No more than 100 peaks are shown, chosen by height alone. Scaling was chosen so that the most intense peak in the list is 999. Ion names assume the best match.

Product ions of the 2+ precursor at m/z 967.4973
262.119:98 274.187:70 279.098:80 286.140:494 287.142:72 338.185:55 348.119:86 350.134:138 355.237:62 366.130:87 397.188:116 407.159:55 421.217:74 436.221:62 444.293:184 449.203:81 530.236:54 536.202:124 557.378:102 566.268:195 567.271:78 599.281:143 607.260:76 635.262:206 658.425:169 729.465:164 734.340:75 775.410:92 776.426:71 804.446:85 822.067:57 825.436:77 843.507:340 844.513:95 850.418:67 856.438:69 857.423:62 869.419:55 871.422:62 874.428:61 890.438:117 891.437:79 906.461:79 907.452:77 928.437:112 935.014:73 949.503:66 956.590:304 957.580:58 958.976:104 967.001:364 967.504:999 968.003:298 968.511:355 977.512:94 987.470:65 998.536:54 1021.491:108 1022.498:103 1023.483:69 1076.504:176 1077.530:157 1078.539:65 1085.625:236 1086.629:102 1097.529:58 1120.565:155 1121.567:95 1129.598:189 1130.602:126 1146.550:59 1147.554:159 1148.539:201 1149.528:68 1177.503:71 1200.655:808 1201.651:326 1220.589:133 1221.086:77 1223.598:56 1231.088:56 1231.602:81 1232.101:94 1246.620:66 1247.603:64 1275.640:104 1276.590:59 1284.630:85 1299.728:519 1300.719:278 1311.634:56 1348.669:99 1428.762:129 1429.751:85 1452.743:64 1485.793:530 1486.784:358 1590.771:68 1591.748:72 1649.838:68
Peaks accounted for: 967.504 = p 2+, 1200.655 = y11, 1485.793 = y14, 1299.728 = y12, 286.140 = b3, 1486.784 = y14 isotope, 968.511 = p 2+ 2nd isotope, 843.507 = y8, 1201.651 = y11 isotope, 956.590 = y9, 968.003 = p 2+ isotope, 1085.625 = y10, 635.262 = b6, 444.293 = y4, 658.425 = y6, 729.465 = y7, 350.134 = int DAY, 1428.762 = y13, 958.976 = p-NH3 2+, 1086.629 = y10 isotope, 557.378 = y5, 844.513 = y8 isotope, 449.203 = b4, 734.340 = b7, 287.142 = b3 isotope, 274.187 = y2, 1276.590 = b12, 407.159 = int DAYG
Rank 1: VDAYGEVDELNATLGLVR 50%; or VDAYGEVDELNATIGLVR 50%

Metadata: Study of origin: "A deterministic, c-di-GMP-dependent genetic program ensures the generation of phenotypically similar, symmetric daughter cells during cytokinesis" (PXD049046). In terms of species, the sample is from Myxococcus xanthus. Sample conditions: material: cells; treatment: biotin 100 µM and cephalexin 35 µg/ml; time: 4 h; medium: 1% CTT liquid medium; extract: streptavidin enrichment of biotinylated proteins, on-bead tryptic digest. Proteins were cut into peptides with trypsin. Acquired on Orbitrap Exploris 480 with HCD.